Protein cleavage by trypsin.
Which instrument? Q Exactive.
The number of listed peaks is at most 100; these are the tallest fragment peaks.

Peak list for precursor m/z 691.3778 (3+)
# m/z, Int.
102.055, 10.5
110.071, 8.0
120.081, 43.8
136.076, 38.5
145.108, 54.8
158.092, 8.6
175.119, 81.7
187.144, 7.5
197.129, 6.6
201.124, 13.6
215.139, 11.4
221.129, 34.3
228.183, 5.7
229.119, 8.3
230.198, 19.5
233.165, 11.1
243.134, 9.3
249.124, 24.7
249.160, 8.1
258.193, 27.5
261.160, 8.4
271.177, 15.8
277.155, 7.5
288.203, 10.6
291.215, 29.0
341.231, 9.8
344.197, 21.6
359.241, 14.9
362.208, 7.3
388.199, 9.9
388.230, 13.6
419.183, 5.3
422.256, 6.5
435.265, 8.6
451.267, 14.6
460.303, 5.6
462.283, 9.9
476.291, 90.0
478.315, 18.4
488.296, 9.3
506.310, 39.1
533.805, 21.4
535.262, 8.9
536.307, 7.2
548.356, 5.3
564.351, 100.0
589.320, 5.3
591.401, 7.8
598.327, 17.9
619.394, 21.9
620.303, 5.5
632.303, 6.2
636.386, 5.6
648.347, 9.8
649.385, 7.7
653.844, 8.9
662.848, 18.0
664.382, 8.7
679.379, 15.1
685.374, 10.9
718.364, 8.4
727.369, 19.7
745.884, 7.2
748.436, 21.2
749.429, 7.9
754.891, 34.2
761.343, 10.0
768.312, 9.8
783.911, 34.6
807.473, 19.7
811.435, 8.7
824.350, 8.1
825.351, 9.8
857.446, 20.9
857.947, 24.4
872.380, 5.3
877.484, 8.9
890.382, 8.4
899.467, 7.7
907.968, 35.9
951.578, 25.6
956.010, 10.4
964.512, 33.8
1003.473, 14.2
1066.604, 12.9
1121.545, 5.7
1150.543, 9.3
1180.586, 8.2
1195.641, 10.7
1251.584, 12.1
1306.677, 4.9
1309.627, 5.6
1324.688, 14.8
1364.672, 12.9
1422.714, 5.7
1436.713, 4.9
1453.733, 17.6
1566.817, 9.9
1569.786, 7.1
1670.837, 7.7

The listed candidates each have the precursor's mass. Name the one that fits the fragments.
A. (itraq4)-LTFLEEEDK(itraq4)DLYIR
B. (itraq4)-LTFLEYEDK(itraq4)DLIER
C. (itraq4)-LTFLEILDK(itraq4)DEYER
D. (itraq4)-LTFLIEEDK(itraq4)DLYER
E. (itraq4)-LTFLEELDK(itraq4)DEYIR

Option A.

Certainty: firm
Marked peaks: 564.35 y4, 476.29 y6++, 175.12 y1, 145.11 tag ion, 120.08 immonium F, 506.31 b3, 136.08 immonium Y, 907.97 y13++, 783.91 y11++, 221.13 internal TF-CO, 754.89 b10++, 258.19 b1, 951.58 y6, 249.12 internal TF, 857.95 y12++ 13C, 619.39 b4, 344.20 internal TFL-H2O, 533.81 y7++, 748.44 b5, 857.45 y12++, 727.37 y10++, 230.20 a1, 478.32 a3, 662.85 y9++, 598.33 y8++, 1453.73 y10, 271.18 y2-NH3, 679.38 y5, 359.24 b2, 1324.69 y9, 451.27 y3, 201.12 internal DL-CO, 388.23 internal DK(itraq4), 1066.60 y7, 215.14 internal LE-CO, 233.17 internal FL-CO, 685.37 prec-H2O+++, 1195.64 y8, 288.20 y2, 102.06 immonium E, 1566.82 y11, 341.23 b2-H2O, 243.13 internal LE, 488.30 b3-H2O, 653.84 y9-H2O++, 877.48 b6, 664.38 internal K(itraq4)DLY, 811.44 b11++, 158.09 y1-NH3, 261.16 internal FL, 718.36 y10-H2O++, 229.12 internal DL, 249.16 internal LY-CO, 591.40 a4, 277.16 internal LY, 362.21 internal TFL, 745.88 b10-H2O++, 632.30 internal EDK(itraq4)D, 1121.55 b8, 589.32 y8-H2O++, 1306.68 y9-H2O, 1436.71 y10-NH3